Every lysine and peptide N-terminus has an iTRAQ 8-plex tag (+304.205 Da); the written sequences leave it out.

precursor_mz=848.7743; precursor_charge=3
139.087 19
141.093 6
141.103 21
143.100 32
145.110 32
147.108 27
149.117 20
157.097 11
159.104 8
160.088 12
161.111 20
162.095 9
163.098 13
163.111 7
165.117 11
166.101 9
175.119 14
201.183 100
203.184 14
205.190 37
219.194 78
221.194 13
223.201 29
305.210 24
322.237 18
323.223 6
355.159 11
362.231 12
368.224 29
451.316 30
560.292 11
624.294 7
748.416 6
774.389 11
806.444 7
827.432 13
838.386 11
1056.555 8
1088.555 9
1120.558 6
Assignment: GM(+15.99)DVDM(+15.99)AAFEEEKK
Est. probability: 0.90
Alternatives: nothing close
Mods: oxidation on M2 and oxidation on M6; Intensity explained: 13%; Species: Acanthochromis polyacanthus; Residues the ladder does not order: M2-D3, V4-D5, M6-K13
Marked peaks: y1 451.32, whole tag 305.21, b1 362.23, b5 838.39, b5-64 774.39, b3 624.29

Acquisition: The sample analysed here came from Acanthochromis polyacanthus. Sample conditions: material: whole brain; time: juvenile, 5 weeks old; extract: protein, tryptic peptides, SCX fractionated; mixed channels: control and elevated CO2 (short-term, long-term, inter-generational) for sensitive and tolerant parental phenotypes. Protease for the digest: trypsin. Note that the instrument was Q Exactive HF.